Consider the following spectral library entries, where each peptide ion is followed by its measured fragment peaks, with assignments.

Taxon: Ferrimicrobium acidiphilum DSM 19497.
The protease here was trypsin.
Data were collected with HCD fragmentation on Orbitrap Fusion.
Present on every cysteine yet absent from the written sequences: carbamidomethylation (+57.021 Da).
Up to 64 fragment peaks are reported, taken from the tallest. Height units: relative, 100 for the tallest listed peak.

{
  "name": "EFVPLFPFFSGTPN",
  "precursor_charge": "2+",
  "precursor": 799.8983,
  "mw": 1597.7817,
  "moz": [162.487, 173.405, 183.149, 211.144, 213.086, 230.114, 249.124, 259.109, 277.118, 331.162, 358.213, 376.188, 392.197, 395.127, 424.185, 455.228, 457.203, 469.237, 473.235, 475.210, 479.229, 487.256, 586.326, 603.314, 606.336, 609.304, 619.290, 622.273, 634.326, 637.301, 705.403, 721.408, 733.393, 749.405, 756.382, 766.361, 767.395, 836.434, 848.398, 849.389, 866.408, 976.500, 994.507, 995.492, 1012.474, 1013.474, 1124.574, 1205.597, 1206.602, 1223.611, 1270.608, 1369.701, 1370.686],
  "I": [2, 11, 4, 9, 8, 100, 15, 3, 28, 3, 12, 8, 5, 3, 3, 3, 4, 3, 3, 5, 4, 12, 7, 7, 6, 6, 20, 4, 23, 25, 8, 3, 22, 7, 4, 5, 4, 4, 12, 7, 46, 12, 14, 11, 4, 12, 4, 7, 7, 18, 4, 9, 6],
  "ann": ["", "", "int(PL-CO)", "int(PL)", "y2-NH3", "y2", "a2", "b2-H2O", "b2", "y3", "int(PLF)", "b3", "int(FPF)", "", "", "b4-H2O", "y5-H2O", "", "b4", "y5", "int(PFFS)", "", "b5", "", "", "", "", "", "", "int(PFFSGT)", "a6", "", "b6", "int(PLFPFF)", "", "", "", "", "y8-H2O", "y8-NH3", "y8", "", "", "", "", "y9", "b9", "y11-H2O", "y11-H2O 13C", "y11", "", "b12", ""]
}
Confidence: high